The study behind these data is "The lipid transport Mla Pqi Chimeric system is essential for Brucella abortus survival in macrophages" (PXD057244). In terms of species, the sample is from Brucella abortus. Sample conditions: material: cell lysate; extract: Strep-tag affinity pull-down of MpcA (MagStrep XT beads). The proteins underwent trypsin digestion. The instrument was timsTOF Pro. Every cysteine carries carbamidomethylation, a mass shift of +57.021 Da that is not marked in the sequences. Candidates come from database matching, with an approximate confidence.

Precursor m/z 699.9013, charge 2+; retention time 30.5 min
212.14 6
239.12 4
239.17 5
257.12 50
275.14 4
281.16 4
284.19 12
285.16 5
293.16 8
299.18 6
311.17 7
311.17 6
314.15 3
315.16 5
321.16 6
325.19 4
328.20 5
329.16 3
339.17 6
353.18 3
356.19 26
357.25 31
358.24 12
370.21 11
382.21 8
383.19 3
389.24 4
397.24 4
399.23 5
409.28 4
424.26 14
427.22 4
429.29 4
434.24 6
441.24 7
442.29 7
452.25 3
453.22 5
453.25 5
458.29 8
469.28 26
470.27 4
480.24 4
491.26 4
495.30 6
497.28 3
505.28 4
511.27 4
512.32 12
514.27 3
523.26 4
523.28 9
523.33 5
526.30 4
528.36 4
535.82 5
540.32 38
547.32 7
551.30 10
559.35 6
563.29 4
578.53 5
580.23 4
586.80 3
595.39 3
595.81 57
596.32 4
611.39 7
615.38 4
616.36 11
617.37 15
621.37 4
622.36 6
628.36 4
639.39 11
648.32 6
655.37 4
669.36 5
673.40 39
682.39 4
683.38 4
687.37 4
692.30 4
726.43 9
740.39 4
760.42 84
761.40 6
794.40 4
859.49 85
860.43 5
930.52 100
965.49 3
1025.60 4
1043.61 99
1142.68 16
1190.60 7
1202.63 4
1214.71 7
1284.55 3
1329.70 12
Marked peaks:
m/z 357.25: y3 +PLK
m/z 458.29: y4 +T
m/z 559.35: y5 +T
m/z 616.36: y6 +G
m/z 673.40: y7 +G
m/z 760.42: y8 +S
m/z 859.49: y9 +V
m/z 930.52: y10 +A
m/z 1043.61: y11 +L
m/z 1142.68: y12 +V
m/z 257.12: b3 +GQA
m/z 356.19: b4 +V
m/z 469.28: b5 +L
m/z 540.32: b6 +A
m/z 639.39: b7 +V
m/z 655.37: y7-18
m/z 328.20: y7-18^2+
m/z 1025.60: y11-18
m/z 239.12: b3-18
m/z 339.17: b4-17
m/z 452.25: b5-17
m/z 523.28: b6-17
m/z 621.37: b7-18
m/z 622.36: b7-17
m/z 512.32: a6
m/z 611.39: a7
Best match: GQAVLAVSGGTTPLK (firm)
Chemical formula: C61H107N17O20
Cleavages seen: 10 of 14
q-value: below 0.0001
Protein: 6-phosphogluconolactonase (pgl, Q578Q8)
Precursor neutral mass: 1397.788 Da